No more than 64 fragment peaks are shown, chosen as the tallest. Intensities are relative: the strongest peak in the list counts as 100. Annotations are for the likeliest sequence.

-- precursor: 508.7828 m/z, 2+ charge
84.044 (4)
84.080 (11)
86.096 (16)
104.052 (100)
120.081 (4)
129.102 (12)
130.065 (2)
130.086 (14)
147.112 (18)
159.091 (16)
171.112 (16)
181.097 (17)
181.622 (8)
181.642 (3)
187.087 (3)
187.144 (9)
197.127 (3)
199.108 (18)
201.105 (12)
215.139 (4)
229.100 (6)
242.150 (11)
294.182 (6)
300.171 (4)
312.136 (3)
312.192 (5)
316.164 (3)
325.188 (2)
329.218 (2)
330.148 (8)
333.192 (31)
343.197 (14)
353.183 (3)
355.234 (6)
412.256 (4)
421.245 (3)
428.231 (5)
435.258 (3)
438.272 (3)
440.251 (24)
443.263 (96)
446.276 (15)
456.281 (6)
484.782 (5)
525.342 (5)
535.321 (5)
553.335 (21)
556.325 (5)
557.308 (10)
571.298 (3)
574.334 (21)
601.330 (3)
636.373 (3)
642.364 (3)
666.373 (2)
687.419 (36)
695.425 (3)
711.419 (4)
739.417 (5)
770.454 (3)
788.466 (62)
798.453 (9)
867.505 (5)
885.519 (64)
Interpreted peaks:
y1 +K 147.112
y2 +W 333.192
y3 +L 446.276
y4 +Q 574.334
y5 +I 687.419
y6 +T 788.466
y7 +P 885.519
y7^2 443.263
b2 +MP 229.100
b3 +T 330.148
y1-H2O 129.102
y1-NH3 130.086
y2-NH3 316.164
y4-H2O 556.325
y4-NH3 557.308
y6-H2O 770.454
y7-H2O 867.505
b3-H2O 312.136
a2 201.105
internal PT-CO 171.112
internal PT-H2O 181.097
internal TI-CO 187.144
internal TI-H2O 197.127
internal PT 199.108
internal TI 215.139
internal IQ 242.150
internal PTI-H2O 294.182
internal LW 300.171
internal PTI 312.192
internal TIQ-H2O 325.188
internal TIQ 343.197
internal IQL 355.234
internal QLW 428.231
internal PTIQ 440.251
internal TIQL 456.281
internal PTIQL 553.335
internal PTIQLW 739.417
Q-NH3 immonium 84.044
K-NH3 immonium 84.080
L/I immonium 86.096
M immonium 104.052
W immonium 159.091
Call: MPTIQLWK
Probability correct: 99%
Modifications: none
Error: -1.4 ppm
Share of listed intensity explained: 90%
Bond coverage: 7 of 7
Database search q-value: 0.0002

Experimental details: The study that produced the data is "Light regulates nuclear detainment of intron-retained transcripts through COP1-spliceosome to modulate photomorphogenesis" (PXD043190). Sample from Arabidopsis thaliana. Sample details: genotype: DCS3 overexpression (HA tag); treatment: immunoprecipitation bait DCS3 (HA tag). enzyme=trypsin. Fragmentation: HCD; instrument: Orbitrap Fusion.